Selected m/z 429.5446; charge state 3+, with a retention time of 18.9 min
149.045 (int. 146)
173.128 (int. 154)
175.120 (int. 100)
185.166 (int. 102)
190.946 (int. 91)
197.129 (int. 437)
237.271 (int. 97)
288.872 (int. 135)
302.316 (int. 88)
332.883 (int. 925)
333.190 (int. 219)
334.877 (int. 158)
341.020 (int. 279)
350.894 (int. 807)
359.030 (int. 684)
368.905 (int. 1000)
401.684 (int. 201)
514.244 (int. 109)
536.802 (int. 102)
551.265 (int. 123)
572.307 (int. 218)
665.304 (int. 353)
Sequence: EIEIHNSMASR [toss-up, 50%]; ELEIHNSMASR [toss-up, 50%]
Precursor neutral mass: 1285.612 Da
Fragment matches, assuming the first: {"y1": 175.120, "y3": 333.190, "y7++": 401.684, "y9-NH3++": 514.244, "y5": 551.265, "y6": 665.304}

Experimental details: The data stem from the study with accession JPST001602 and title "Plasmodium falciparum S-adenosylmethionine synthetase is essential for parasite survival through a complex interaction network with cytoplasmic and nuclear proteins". Conditions of this sample: organism: Plasmodium falciparum; strain: NF54; extract: streptavidin pull-down of biotinylated proteins; method: nanoLC-MS/MS Orbitrap Exploris 480 DDA positive mode. The digesting enzyme was trypsin. For these spectra the fragmentation method was HCD.